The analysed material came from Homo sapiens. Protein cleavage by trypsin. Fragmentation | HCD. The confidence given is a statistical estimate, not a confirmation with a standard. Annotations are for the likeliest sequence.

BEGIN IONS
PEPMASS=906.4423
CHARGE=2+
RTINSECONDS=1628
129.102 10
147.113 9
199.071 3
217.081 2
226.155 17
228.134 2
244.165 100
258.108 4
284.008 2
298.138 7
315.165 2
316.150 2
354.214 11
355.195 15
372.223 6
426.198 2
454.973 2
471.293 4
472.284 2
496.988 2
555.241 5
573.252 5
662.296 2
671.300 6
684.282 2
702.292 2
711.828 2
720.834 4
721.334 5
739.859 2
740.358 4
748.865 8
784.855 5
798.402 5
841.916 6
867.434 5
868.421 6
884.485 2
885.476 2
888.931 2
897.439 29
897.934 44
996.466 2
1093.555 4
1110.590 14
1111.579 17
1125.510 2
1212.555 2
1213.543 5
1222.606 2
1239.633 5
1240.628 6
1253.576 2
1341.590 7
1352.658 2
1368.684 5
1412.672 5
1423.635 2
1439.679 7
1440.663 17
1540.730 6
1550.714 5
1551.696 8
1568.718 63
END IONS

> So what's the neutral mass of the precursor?
Neutral mass: 1810.870 Da; formula: (m/z − 1.00728) × 2.

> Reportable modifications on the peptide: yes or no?
Yes, as follows: deamidation on Q5.

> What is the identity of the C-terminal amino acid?
Lysine [K].

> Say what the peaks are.
mz,ion
147.113,y1
244.165,y2
372.223,y3
471.293,y4
884.485,y7
1110.590,y9
1239.633,y10
1368.684,y11
748.865,y12²⁺
798.402,y13²⁺
841.916,y14²⁺
217.081,b2
316.150,b3
573.252,b5
702.292,b6
1213.543,b10
1341.590,b11
671.300,b11²⁺
1440.663,b12
720.834,b12²⁺
1568.718,b13
784.855,b13²⁺
129.102,y1-H2O
226.155,y2-H2O
354.214,y3-H2O
355.195,y3-NH3
1093.555,y9-NH3
1222.606,y10-NH3
739.859,y12-H2O²⁺
740.358,y12-NH3²⁺
199.071,b2-H2O
298.138,b3-H2O
426.198,b4-H2O
555.241,b5-H2O
684.282,b6-H2O
662.296,b11-H2O²⁺
1423.635,b12-NH3
711.828,b12-H2O²⁺
1550.714,b13-H2O
1551.696,b13-NH3
1412.672,a12
1540.730,a13
897.439,parent-H2O²⁺
897.934,parent-NH3²⁺
228.134,VQ internal
258.108,QQ(deam) internal
315.165,SVQ internal
721.334,b12²⁺ M+1
1240.628,y10 M+1

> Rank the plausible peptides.
ESVQQ(deam)EPEREQVQPK
Certainty: 99%
Close rivals: none close

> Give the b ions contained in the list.
b2, b3, b5, b6, b10, b11, b12 and b13.

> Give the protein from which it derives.
Ubiquitin-conjugating enzyme E2 E2 (UBE2E2, Q96LR5), residues 25 to 39.

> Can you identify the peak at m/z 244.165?
Peak m/z 244.165 -> y2: the last 2 residues (PK), charge 1+.

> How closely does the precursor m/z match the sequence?
The theoretical value, m/z 906.4421, yields a relative error of +0.2 ppm.